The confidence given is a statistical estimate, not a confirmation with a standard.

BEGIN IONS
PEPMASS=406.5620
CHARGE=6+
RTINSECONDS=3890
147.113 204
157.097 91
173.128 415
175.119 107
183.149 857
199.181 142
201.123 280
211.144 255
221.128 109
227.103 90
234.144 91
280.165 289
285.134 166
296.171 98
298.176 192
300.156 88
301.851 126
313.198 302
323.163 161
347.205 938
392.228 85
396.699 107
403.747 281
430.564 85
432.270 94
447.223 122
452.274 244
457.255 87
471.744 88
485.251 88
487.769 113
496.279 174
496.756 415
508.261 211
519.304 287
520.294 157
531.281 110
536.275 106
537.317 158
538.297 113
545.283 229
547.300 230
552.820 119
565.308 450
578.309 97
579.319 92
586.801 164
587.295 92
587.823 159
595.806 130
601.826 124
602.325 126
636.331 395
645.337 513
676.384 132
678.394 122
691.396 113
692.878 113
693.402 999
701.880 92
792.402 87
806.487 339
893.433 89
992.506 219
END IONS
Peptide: VTFHNKGAHPLSIEPIGVRFSK
Confidence: 99%
Mods: none
Elemental formula: C112H176N32O29
Precursor mass error: +0.1 ppm
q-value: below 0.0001
Taxon: Equus caballus
Fragment ions: y1 = 147.113; GV internal = 157.097; a2 = 173.128; PL-CO internal = 183.149; b2 = 201.123; PL internal = 211.144; EP internal = 227.103; y2 = 234.144; PLS-H2O internal = 280.165; FH internal = 285.134; PLS internal = 298.176; y8^3 = 301.851; GVR internal = 313.198; y6^2 = 347.205; y7^2 = 403.747; b12^3 = 430.564; y8^2 = 452.274; a4 = 457.255; b4 = 485.251; b9^2 = 496.756; y4-H2O = 519.304; b10-H2O^2 = 536.275; y4 = 537.317; b10^2 = 545.283; b11^2 = 601.826; b11^2 M+1 = 602.325; b12-H2O^2 = 636.331; b12^2 = 645.337; y6-NH3 = 676.384; b13-H2O^2 = 692.878; y6 = 693.402; b13^2 = 701.880; y7 = 806.487; b9 = 992.506

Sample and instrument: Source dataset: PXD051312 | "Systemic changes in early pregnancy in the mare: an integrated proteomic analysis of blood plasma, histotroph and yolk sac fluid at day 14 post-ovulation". The sample analysed here came from Equus caballus. The enzyme used for digestion was trypsin. Fragmented by HCD.